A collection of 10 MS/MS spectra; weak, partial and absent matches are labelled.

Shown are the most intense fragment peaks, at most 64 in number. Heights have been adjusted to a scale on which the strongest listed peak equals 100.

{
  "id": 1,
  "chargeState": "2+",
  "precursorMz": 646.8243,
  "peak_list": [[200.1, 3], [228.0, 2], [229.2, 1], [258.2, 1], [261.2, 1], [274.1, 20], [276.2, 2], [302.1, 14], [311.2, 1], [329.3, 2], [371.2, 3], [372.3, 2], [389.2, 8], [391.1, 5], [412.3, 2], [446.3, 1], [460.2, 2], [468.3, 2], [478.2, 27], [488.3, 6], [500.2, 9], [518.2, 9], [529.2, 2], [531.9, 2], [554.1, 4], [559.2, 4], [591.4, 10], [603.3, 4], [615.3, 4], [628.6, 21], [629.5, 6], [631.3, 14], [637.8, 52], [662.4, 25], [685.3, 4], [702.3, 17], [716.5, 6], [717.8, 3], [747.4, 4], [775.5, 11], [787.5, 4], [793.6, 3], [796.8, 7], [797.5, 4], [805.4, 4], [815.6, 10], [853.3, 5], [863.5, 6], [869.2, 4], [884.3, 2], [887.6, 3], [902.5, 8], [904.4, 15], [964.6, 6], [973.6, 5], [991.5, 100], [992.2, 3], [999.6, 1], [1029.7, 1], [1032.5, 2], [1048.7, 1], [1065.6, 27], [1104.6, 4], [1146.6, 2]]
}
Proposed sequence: [Carbamidomethyl]-MLSEIAISDEK (fairly high, 90%)
Formula: C54H93N13O21S
Mass error: +0.8 ppm
Backbone bonds with an ion: 10 of 10
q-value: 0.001
From protein: Large ribosomal subunit protein bL20 (rplT, A6QHL2)
Fragment annotation:
mz,ion
276.2,y(2)
391.1,y(3)
478.2,y(4)
591.4,y(5)
662.4,y(6)
775.5,y(7)
904.4,y(8)
991.5,y(9)
1104.6,y(10)
302.1,b(2)
389.2,b(3)
518.2,b(4)
631.3,b(5)
702.3,b(6)
815.6,b(7)
902.5,b(8)
1146.6,b(10)
258.2,y(2)-H2O
460.2,y(4)-H2O
973.6,y(9)-H2O
371.2,b(3)-H2O
500.2,b(4)-H2O
797.5,b(7)-H2O
274.1,a(2)
603.3,a(5)
787.5,a(7)
637.8,parent-H2O(2+)

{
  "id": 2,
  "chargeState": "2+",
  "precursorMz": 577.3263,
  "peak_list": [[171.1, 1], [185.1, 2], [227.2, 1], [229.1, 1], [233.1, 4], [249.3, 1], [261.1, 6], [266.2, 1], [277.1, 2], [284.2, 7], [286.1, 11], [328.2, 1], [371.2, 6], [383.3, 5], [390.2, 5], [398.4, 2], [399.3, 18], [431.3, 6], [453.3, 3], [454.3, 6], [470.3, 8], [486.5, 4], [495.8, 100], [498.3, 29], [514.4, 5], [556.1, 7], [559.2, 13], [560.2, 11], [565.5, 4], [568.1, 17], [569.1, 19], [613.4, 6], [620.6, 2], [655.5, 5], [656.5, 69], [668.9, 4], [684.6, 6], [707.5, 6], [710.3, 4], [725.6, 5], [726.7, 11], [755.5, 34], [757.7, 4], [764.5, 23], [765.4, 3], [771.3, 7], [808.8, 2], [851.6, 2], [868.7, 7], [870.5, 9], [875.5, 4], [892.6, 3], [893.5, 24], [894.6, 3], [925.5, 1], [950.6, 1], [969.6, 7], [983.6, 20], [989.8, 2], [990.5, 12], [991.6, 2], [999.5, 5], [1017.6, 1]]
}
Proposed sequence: AVDLVSDAVVR[Label:13C(6)15N(4)] (high, 99%)
Formula: C43[13C]6H86N10[15N]4O17
Mass error: +0.2 ppm
Backbone bonds with an ion: 8 of 10
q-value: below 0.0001
From protein: Chaperone protein ClpB (clpB, Q99VB5)
Fragment annotation:
mz,ion
185.1,y(1)
284.2,y(2)
383.3,y(3)
454.3,y(4)
656.5,y(6)
755.5,y(7)
983.6,y(9)
171.1,b(2)
286.1,b(3)
399.3,b(4)
498.3,b(5)
771.3,b(8)
870.5,b(9)
969.6,b(10)
266.2,y(2)-H2O
371.2,a(4)
470.3,a(5)
568.1,parent-H2O(2+)

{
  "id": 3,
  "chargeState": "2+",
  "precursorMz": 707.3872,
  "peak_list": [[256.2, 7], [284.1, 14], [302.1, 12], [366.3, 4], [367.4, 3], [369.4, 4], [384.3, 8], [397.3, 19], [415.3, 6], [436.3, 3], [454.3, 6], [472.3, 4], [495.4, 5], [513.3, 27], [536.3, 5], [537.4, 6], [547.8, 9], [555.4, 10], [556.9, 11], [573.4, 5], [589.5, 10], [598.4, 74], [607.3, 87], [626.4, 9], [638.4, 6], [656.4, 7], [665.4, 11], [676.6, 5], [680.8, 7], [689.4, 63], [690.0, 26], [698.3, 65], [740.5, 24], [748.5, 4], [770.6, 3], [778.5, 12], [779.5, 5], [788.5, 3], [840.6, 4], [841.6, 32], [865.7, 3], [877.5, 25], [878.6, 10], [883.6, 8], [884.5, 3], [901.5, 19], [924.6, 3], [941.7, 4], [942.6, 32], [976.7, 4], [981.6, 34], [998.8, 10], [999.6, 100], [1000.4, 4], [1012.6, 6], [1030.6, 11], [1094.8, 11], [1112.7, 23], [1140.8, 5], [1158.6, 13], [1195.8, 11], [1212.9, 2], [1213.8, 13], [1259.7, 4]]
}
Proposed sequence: SITLGTTNIEQTK[Label:13C(6)15N(2)] (high, 99%)
Formula: C53[13C]6H104N14[15N]2O23
Mass error: -0.3 ppm
Backbone bonds with an ion: 11 of 12
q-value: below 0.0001
From protein: Uncharacterized protein (NWMN_1324, A0A0H3KGE4)
Fragment annotation:
mz,ion
256.2,y(2)
384.3,y(3)
513.3,y(4)
626.4,y(5)
740.5,y(6)
841.6,y(7)
942.6,y(8)
999.6,y(9)
1112.7,y(10)
556.9,y(10)(2+)
1213.8,y(11)
607.3,y(11)(2+)
302.1,b(3)
415.3,b(4)
472.3,b(5)
573.4,b(6)
788.5,b(8)
901.5,b(9)
1030.6,b(10)
1158.6,b(11)
1259.7,b(12)
366.3,y(3)-H2O
495.4,y(4)-H2O
924.6,y(8)-H2O
547.8,y(10)-H2O(2+)
598.4,y(11)-H2O(2+)
284.1,b(3)-H2O
397.3,b(4)-H2O
454.3,b(5)-H2O
555.4,b(6)-H2O
656.4,b(7)-H2O
770.6,b(8)-H2O
883.6,b(9)-H2O
1012.6,b(10)-H2O
1140.8,b(11)-H2O
698.3,parent-H2O(2+)

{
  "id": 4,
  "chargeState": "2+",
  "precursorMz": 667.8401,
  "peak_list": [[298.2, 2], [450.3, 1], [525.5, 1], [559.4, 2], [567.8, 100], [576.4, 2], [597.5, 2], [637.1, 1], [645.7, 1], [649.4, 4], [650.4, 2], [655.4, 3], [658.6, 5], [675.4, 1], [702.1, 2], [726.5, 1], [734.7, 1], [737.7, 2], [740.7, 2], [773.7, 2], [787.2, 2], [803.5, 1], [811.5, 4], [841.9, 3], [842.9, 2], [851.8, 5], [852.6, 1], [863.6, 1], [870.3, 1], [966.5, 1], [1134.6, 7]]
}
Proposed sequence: TVPAYQVNNYR[Label:13C(6)15N(4)] (high, 99%)
Formula: C53[13C]6H89N13[15N]4O18
Mass error: +0.2 ppm
Backbone bonds with an ion: 3 of 10
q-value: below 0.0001
Fragment annotation:
mz,ion
576.4,y(4)
1134.6,y(9)
567.8,y(9)(2+)
298.2,b(3)

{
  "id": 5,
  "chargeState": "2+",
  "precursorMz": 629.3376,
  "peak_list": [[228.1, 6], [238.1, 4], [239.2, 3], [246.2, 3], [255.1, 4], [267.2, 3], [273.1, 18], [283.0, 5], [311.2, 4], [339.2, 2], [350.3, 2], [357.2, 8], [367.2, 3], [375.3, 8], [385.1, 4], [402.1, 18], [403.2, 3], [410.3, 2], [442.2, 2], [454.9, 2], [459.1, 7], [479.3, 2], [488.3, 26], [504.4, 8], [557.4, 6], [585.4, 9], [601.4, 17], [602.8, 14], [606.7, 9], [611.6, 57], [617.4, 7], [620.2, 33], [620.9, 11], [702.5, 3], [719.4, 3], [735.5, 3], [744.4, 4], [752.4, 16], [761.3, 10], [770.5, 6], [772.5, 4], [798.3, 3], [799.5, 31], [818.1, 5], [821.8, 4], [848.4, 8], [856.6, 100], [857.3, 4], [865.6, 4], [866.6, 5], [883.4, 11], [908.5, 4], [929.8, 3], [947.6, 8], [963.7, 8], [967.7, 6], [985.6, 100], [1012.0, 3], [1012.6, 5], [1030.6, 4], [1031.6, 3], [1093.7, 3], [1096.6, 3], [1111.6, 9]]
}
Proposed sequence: [Carbamidomethyl]-SQEGPTIIEVK (medium, 65%); else something else (very low, 35%)
Fragment annotation:
mz,ion
246.2,y(2)
375.3,y(3)
488.3,y(4)
601.4,y(5)
702.5,y(6)
799.5,y(7)
856.6,y(8)
985.6,y(9)
557.4,y(10)(2+)
273.1,b(2)
402.1,b(3)
459.1,b(4)
770.5,b(7)
883.4,b(8)
1111.6,b(10)
228.1,y(2)-H2O
357.2,y(3)-H2O
1096.6,y(10)-NH3
255.1,b(2)-H2O
385.1,b(3)-NH3
442.2,b(4)-NH3
752.4,b(7)-H2O
620.2,parent-H2O(2+)
403.2,b(3) M+1

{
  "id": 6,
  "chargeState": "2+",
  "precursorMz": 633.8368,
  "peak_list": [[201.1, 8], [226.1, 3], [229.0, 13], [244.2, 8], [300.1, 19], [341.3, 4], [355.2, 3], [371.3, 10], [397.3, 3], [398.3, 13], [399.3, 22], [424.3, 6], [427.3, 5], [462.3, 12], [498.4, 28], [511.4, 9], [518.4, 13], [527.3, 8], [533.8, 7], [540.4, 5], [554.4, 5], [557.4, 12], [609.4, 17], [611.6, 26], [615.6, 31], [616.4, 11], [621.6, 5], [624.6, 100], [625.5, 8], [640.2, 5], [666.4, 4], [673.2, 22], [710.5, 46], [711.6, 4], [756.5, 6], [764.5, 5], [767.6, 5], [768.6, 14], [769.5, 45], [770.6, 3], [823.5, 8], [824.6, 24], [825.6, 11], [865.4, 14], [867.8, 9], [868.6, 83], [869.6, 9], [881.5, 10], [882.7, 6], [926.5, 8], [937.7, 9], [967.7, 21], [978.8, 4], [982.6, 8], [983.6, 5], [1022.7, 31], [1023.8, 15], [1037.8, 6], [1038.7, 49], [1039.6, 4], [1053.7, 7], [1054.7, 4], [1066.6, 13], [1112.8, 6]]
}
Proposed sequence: VEAVVEELGGEK[Label:13C(6)15N(2)] (high, 99%)
Formula: C48[13C]6H91N11[15N]2O21
Mass error: -0.3 ppm
Backbone bonds with an ion: 8 of 11
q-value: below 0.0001
From protein: Transcription termination/antitermination protein NusA (nusA, A0A0H3K8E2)
Fragment annotation:
mz,ion
341.3,y(3)
398.3,y(4)
511.4,y(5)
769.5,y(7)
868.6,y(8)
967.7,y(9)
1038.7,y(10)
229.0,b(2)
300.1,b(3)
399.3,b(4)
498.4,b(5)
756.5,b(7)
926.5,b(9)
1112.8,b(11)
609.4,b(6)-H2O
201.1,a(2)
371.3,a(4)
624.6,parent-H2O(2+)
770.6,y(7) M+1
1039.6,y(10) M+1

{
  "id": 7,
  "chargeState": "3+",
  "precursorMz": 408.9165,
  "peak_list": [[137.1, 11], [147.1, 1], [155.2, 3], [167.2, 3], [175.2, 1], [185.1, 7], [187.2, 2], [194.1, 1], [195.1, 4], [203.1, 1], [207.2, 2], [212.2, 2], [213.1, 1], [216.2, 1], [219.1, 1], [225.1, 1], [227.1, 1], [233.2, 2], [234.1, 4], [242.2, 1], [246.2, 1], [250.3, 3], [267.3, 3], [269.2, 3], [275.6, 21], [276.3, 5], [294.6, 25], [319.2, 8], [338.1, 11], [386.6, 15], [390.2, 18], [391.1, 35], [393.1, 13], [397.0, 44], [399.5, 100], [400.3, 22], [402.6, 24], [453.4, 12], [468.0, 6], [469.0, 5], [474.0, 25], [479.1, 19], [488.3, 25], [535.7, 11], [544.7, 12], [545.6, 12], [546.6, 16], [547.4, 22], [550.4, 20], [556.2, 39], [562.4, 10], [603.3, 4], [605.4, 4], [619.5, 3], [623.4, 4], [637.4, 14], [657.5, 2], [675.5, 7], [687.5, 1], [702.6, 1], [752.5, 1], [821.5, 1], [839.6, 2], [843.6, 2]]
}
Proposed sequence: IK[Label:13C(6)15N(2)]K[Label:13C(6)15N(2)]SDSPALNK[Label:13C(6)15N(2)] (high, 99%)
Formula: C34[13C]18H93N9[15N]6O17
Mass error: -1.9 ppm
Backbone bonds with an ion: 8 of 10
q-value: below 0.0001
From protein: Small ribosomal subunit protein uS12 (rpsL, A6QEJ7)
Fragment annotation:
mz,ion
155.2,y(1)
269.2,y(2)
453.4,y(4)
550.4,y(5)
275.6,y(5)(2+)
637.4,y(6)
319.2,y(6)(2+)
839.6,y(8)
488.3,y(9)(2+)
556.2,y(10)(2+)
250.3,b(2)
294.6,b(5)(2+)
675.5,b(6)
338.1,b(6)(2+)
479.1,b(9)(2+)
535.7,b(10)(2+)
137.1,y(1)-H2O
619.5,y(6)-H2O
547.4,y(10)-H2O(2+)
657.5,b(6)-H2O
386.6,b(7)(2+) or b(3)

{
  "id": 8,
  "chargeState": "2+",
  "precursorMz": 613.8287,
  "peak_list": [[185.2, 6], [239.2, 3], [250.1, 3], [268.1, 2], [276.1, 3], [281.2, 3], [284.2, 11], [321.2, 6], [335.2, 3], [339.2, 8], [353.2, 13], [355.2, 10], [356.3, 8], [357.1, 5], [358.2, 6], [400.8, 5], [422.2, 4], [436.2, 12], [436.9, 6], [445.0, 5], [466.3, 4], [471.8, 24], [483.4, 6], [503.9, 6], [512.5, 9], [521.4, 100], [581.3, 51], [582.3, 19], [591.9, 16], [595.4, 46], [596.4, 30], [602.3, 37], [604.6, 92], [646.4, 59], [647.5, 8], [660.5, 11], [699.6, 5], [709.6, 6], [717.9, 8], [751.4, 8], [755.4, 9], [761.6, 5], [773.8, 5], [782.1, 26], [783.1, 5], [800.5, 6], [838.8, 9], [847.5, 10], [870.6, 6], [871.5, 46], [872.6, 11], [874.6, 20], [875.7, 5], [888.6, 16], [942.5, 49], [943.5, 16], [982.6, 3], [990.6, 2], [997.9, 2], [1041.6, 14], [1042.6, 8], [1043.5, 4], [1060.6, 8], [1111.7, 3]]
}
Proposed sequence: R[Label:13C(6)15N(4)]ADIDGLHPGR[Label:13C(6)15N(4)] (high, 99%)
Formula: C38[13C]12H83N11[15N]8O16
Mass error: -0.2 ppm
Backbone bonds with an ion: 7 of 10
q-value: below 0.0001
Fragment annotation:
mz,ion
185.2,y(1)
339.2,y(3)
646.4,y(6)
761.6,y(7)
874.6,y(8)
1060.6,y(10)
353.2,b(3)
466.3,b(4)
581.3,b(5)
751.4,b(7)
888.6,b(8)
321.2,y(3)-H2O
335.2,b(3)-H2O
870.6,b(8)-H2O
871.5,b(8)-NH3
604.6,parent-H2O(2+)
582.3,b(5) M+1
647.5,y(6) M+1
872.6,b(8)-NH3 M+1
875.7,y(8) M+1

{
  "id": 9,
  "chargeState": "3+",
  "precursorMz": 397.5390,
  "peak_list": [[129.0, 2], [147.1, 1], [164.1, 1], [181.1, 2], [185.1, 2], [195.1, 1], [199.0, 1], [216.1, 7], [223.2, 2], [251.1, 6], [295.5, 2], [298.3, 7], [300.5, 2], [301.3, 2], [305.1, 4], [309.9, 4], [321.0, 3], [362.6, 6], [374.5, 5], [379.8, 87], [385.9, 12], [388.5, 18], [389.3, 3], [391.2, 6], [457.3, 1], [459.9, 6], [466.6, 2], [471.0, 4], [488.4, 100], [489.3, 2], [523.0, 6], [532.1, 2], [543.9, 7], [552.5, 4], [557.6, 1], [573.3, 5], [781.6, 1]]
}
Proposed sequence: SQGHAHAQNLK (high, 99%)
Formula: C49H79N19O16
Mass error: -0.0 ppm
Backbone bonds with an ion: 6 of 10
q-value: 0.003
From protein: Ketol-acid reductoisomerase (NADP(+)) (ilvC, A6QIQ2)
Fragment annotation:
mz,ion
573.3,y(5)
391.2,y(7)(2+)
459.9,y(8)(2+)
488.4,y(9)(2+)
552.5,y(10)(2+)
216.1,b(2)
309.9,b(6)(2+)
523.0,b(10)(2+)
129.0,y(1)-H2O

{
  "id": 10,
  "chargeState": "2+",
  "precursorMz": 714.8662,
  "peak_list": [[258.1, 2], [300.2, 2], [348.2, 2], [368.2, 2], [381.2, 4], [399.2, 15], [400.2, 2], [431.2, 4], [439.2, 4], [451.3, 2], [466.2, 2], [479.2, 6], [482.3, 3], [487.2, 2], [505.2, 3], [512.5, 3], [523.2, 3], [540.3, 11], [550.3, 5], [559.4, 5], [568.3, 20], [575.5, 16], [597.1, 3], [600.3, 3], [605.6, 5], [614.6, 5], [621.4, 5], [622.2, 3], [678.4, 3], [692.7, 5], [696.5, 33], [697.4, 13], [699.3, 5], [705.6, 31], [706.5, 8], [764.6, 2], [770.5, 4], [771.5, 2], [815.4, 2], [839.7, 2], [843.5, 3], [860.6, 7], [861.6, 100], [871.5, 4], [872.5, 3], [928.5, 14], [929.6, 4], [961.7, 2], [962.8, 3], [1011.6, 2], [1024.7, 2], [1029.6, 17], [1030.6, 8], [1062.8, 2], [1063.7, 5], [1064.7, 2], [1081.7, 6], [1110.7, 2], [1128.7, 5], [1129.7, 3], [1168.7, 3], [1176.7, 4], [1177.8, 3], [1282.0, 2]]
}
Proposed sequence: FAEGYPPTINSPK[Label:13C(6)15N(2)] (high, 99%)
Formula: C60[13C]6H97N13[15N]2O20
Mass error: +0.2 ppm
Backbone bonds with an ion: 4 of 12
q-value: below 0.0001
From protein: Uncharacterized hydrolase SAV1398 (SAV1398, Q99U87)
Fragment annotation:
mz,ion
764.6,y(7)
861.6,y(8)
1024.7,y(9)
1081.7,y(10)
348.2,b(3)
568.3,b(5)
843.5,y(8)-H2O
1063.7,y(10)-H2O
550.3,b(5)-H2O
540.3,a(5)
705.6,parent-H2O(2+)

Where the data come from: Sample species: Staphylococcus aureus subsp. aureus str. Newman. Protease for the digest: trypsin. Fragment m/z values are accurate only to about 0.5.